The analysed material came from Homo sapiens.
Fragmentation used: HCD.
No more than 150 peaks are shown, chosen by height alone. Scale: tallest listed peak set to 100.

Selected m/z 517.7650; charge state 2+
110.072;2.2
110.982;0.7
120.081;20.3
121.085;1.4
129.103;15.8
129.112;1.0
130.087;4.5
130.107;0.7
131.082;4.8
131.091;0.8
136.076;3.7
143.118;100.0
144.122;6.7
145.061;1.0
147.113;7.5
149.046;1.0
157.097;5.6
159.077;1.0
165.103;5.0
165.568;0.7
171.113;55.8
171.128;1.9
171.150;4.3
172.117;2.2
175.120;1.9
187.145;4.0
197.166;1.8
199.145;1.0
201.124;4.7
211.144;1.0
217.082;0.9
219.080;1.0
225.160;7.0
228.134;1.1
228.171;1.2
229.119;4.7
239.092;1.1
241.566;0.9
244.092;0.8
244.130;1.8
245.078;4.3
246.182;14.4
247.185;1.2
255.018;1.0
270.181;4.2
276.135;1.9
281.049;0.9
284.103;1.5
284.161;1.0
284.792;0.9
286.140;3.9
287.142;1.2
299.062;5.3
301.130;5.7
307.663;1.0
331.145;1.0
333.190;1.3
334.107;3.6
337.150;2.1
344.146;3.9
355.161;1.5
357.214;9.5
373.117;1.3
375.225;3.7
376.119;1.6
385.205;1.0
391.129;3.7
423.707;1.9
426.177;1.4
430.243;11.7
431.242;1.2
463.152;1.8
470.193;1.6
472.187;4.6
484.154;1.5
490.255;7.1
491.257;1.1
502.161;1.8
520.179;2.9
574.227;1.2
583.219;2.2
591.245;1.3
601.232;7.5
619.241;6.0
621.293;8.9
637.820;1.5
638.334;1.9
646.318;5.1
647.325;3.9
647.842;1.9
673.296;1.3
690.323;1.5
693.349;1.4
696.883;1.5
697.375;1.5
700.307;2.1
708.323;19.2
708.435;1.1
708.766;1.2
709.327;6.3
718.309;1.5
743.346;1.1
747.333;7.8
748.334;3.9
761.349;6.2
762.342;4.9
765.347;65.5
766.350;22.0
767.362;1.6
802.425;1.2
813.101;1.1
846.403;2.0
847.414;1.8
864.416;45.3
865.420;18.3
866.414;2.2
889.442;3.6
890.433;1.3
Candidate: AVVGSMDEVK, probability 0.99
Protein: Septin-10 (SEPTIN10, Q9P0V9)
Location: 260-269
Taxon: Homo sapiens
Residues the ladder does not order: A1-V2
Peak labels:
y_1-H2O 129.103
y_1-NH3 130.087
y_1-H2O 13C 130.107
y_1-NH3 13C 131.091
a_2 143.118
a_2 13C 144.122
int. GS 145.061
y_1 147.113
int. VG 157.097
b_2 171.113
int. VV-CO 171.150
b_2 13C 172.117
int. VV 199.145
int. EV-CO 201.124
int. DE-CO 217.082
int. SM 219.080
y_2-H2O 228.171
int. EV 229.119
int. VGS 244.130
int. DE 245.078
y_2 246.182
y_2 13C 247.185
b_3 270.181
int. SMD 334.107
int. DEV 344.146
y_3-H2O 357.214
y_3 375.225
int. MDE 376.119
int. GSMD 391.129
y_8-H2O^2 423.707
int. SMDE 463.152
y_4 490.255
y_4 13C 491.257
y_5 621.293
y_6 708.323
y_6 13C 709.327
y_7-H2O 747.333
y_7-H2O 13C 748.334
y_7 765.347
y_7 13C 766.350
y_8-H2O 846.403
y_8-H2O 13C 847.414
y_8 864.416
y_8 13C 865.420